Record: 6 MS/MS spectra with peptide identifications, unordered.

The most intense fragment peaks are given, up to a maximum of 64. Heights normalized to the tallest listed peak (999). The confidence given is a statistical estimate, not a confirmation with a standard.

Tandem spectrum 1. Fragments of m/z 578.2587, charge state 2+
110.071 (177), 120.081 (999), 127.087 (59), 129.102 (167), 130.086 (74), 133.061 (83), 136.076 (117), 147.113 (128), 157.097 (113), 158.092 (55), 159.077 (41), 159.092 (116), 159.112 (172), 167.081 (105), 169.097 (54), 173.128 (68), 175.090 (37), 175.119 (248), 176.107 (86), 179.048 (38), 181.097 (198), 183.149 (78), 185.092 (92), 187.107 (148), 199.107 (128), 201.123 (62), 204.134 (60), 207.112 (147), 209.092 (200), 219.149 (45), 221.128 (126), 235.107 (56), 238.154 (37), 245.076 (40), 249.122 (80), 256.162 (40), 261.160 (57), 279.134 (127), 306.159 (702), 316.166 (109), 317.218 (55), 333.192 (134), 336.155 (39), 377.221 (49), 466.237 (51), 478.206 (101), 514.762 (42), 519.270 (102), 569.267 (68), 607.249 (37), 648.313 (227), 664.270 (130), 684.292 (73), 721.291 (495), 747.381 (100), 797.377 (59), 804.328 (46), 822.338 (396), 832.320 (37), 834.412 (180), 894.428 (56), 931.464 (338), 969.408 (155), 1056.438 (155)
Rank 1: VSFTGGEGDMR
P(correct): 99%
Next best: none close
Neutral mass: 1154.503 Da
Identified fragments: 120.081 = immonium F, 158.092 = y1-NH3, 159.077 = internal TG, 159.112 = a2, 169.097 = b2-H2O, 175.119 = y1, 187.107 = b2, 207.112 = internal SF-CO, 221.128 = internal FT-CO, 235.107 = internal SF, 249.122 = internal FT, 306.159 = y2, 316.166 = b3-H2O, 336.155 = internal SFT, 478.206 = y4, 607.249 = y5, 664.270 = y6, 721.291 = y7, 804.328 = y8-H2O, 822.338 = y8, 969.408 = y9, 1056.438 = y10

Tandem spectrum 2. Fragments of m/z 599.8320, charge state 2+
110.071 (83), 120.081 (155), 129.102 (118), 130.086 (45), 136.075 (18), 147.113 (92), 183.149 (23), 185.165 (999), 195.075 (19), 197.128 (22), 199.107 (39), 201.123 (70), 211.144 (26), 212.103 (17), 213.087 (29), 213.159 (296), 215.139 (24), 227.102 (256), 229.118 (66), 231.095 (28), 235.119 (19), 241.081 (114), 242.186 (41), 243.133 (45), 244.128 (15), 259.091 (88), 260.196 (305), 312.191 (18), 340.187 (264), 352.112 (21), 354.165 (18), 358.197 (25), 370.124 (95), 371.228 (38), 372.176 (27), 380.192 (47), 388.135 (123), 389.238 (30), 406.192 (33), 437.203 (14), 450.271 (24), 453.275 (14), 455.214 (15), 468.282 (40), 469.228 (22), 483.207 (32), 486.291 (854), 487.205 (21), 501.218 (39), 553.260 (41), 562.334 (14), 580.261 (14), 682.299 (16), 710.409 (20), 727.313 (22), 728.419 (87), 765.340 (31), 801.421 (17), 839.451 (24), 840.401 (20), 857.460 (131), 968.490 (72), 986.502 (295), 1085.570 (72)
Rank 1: IVEEELPELK
P(correct): 99%
Next best: none close
Neutral mass: 1197.649 Da
Identified fragments: 129.102 = y1-H2O, 130.086 = y1-NH3, 147.113 = y1, 183.149 = internal LP-CO, 185.165 = a2, 199.107 = internal PE-CO, 201.123 = internal VE-CO, 211.144 = internal LP, 213.159 = b2, 215.139 = internal EL-CO, 227.102 = internal PE, 229.118 = internal VE, 231.095 = internal EE-CO, 241.081 = internal EE-H2O, 242.186 = y2-H2O, 243.133 = internal EL, 259.091 = internal EE, 260.196 = y2, 340.187 = internal ELP, 354.165 = internal EEL-H2O, 370.124 = internal EEE-H2O, 371.228 = y3-H2O, 372.176 = internal EEL, 388.135 = internal EEE, 389.238 = y3, 468.282 = y4-H2O, 469.228 = internal EELP, 486.291 = y4, 487.205 = internal VEEE, 501.218 = internal EEEL, 710.409 = y6-H2O, 728.419 = y6, 839.451 = y7-H2O, 857.460 = y7, 968.490 = y8-H2O, 986.502 = y8, 1085.570 = y9

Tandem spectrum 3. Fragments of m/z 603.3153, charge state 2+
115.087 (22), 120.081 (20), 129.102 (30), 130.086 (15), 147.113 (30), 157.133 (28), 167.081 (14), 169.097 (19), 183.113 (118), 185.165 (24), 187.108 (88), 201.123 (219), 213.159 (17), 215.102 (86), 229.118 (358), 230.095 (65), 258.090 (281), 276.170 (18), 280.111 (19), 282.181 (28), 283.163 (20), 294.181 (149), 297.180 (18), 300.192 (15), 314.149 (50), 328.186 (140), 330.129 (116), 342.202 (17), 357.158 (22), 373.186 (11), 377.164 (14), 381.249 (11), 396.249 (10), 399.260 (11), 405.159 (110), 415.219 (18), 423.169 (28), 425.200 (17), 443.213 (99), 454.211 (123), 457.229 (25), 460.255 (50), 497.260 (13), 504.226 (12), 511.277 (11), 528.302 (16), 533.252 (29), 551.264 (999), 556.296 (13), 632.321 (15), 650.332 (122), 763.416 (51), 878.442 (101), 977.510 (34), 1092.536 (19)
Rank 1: LDVDLVPC[Carbamidomethyl]FK
P(correct): 99%
Next best: none close
Neutral mass: 1204.616 Da
Identified fragments: 120.081 = immonium F, 129.102 = y1-H2O, 130.086 = y1-NH3, 147.113 = y1, 185.165 = internal LV-CO, 187.108 = internal DV-CO, 201.123 = a2, 213.159 = internal LV, 215.102 = internal DV, 229.118 = b2, 230.095 = internal PC[Carbamidomethyl]-CO, 258.090 = internal PC[Carbamidomethyl], 276.170 = y2-H2O, 294.181 = y2, 300.192 = a3, 328.186 = b3, 330.129 = internal DVD, 357.158 = internal VPC[Carbamidomethyl], 405.159 = internal PC[Carbamidomethyl]F, 415.219 = a4, 425.200 = b4-H2O, 443.213 = b4, 454.211 = y3, 504.226 = internal VPC[Carbamidomethyl]F, 528.302 = a5, 533.252 = y4-H2O, 551.264 = y4, 556.296 = b5, 650.332 = y5, 763.416 = y6, 878.442 = y7, 977.510 = y8, 1092.536 = y9

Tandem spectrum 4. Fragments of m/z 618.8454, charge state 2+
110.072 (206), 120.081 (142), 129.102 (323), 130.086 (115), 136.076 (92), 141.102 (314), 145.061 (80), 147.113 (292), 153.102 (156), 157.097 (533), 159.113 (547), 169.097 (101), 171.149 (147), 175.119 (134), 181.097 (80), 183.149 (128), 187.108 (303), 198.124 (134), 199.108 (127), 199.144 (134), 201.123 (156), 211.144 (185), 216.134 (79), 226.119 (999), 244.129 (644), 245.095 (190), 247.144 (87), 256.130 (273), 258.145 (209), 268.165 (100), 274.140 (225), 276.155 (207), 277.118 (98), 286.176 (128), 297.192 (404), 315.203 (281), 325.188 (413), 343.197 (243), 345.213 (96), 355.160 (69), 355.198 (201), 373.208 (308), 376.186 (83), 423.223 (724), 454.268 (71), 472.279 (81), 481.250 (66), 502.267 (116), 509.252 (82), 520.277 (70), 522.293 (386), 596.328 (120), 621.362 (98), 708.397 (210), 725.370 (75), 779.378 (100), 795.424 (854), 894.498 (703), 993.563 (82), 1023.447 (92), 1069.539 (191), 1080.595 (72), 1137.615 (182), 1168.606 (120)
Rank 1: VGSVVSSVVFEK
P(correct): 99%
Next best: none close
Neutral mass: 1235.676 Da
Identified fragments: 120.081 = immonium F, 129.102 = a2, 130.086 = y1-NH3, 145.061 = internal GS, 147.113 = y1, 157.097 = b2, 159.113 = internal SV-CO, 169.097 = internal SV-H2O, 171.149 = internal VV-CO, 187.108 = internal SV, 199.144 = internal VV, 216.134 = a3, 226.119 = b3-H2O, 244.129 = b3, 247.144 = internal VF, 256.130 = internal VSS-H2O, 258.145 = y2-H2O, 268.165 = internal SVV-H2O, 274.140 = internal VSS, 276.155 = y2, 277.118 = internal FE, 286.176 = internal SVV, 315.203 = a4, 325.188 = b4-H2O, 343.197 = b4, 373.208 = internal SVVS, 376.186 = internal VFE, 423.223 = y3, 522.293 = y4, 621.362 = y5, 708.397 = y6, 795.424 = y7, 894.498 = y8, 993.563 = y9, 1080.595 = y10, 1137.615 = y11

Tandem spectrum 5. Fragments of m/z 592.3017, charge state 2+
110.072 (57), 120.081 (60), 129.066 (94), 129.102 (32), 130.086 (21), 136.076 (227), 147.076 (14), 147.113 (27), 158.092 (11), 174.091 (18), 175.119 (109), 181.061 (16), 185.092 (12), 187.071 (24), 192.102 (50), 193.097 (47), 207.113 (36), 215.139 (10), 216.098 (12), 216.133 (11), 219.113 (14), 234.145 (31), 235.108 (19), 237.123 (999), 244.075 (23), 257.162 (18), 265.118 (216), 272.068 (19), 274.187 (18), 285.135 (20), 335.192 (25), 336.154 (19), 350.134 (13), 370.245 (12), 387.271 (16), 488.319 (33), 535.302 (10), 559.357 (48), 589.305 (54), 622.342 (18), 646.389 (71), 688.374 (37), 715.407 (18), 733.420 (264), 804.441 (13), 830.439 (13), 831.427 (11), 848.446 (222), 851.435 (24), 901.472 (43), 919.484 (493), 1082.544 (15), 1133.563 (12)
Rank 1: TYADSSATLVR
P(correct): 99%
Next best: none close
From protein: Uncharacterized protein LOC118278980 (LOC118278980, A0A9R0ERQ8); Taxon: Spodoptera frugiperda; Neutral mass: 1182.589 Da
Identified fragments: 136.076 = immonium Y, 158.092 = y1-NH3, 175.119 = y1, 187.071 = internal AD, 207.113 = internal YA-CO, 215.139 = internal TL, 235.108 = internal YA, 237.123 = a2, 257.162 = y2-NH3, 265.118 = b2, 274.187 = y2, 336.154 = b3, 350.134 = internal YAD, 370.245 = y3-NH3, 387.271 = y3, 488.319 = y4, 559.357 = y5, 646.389 = y6, 715.407 = y7-H2O, 733.420 = y7, 830.439 = y8-H2O, 831.427 = y8-NH3, 848.446 = y8, 901.472 = y9-H2O, 919.484 = y9, 1082.544 = y10

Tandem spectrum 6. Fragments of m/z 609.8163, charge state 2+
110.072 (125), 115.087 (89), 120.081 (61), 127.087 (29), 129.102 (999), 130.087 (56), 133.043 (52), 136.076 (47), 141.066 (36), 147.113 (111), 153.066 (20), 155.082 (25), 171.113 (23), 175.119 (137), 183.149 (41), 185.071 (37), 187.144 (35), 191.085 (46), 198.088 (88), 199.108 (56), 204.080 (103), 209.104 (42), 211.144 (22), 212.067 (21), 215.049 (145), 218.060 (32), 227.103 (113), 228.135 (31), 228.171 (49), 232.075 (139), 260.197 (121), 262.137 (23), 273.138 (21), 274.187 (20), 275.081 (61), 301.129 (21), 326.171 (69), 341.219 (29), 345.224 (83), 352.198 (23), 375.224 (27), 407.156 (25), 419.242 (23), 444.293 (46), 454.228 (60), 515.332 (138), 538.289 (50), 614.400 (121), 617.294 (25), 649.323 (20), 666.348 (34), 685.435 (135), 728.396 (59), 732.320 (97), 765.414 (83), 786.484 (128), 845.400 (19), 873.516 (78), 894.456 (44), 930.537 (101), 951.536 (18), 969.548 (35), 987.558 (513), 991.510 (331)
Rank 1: AC[Carbamidomethyl]GGSTAVAVAVR
P(correct): 99%
Next best: none close
Neutral mass: 1217.618 Da
Identified fragments: 133.043 = immonium C(cam), 175.119 = y1, 204.080 = a2, 232.075 = b2, 274.187 = y2, 275.081 = internal C[Carbamidomethyl]GG, 341.219 = internal AVAV, 345.224 = y3, 444.293 = y4, 515.332 = y5, 614.400 = y6, 685.435 = y7, 786.484 = y8, 873.516 = y9, 930.537 = y10, 969.548 = y11-H2O, 987.558 = y11

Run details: Species listed for the study: Spodoptera frugiperda and Trichoplusia ni. Enzyme used for proteolysis: trypsin. Charge deconvolution was applied to those fragments whose charge was readable.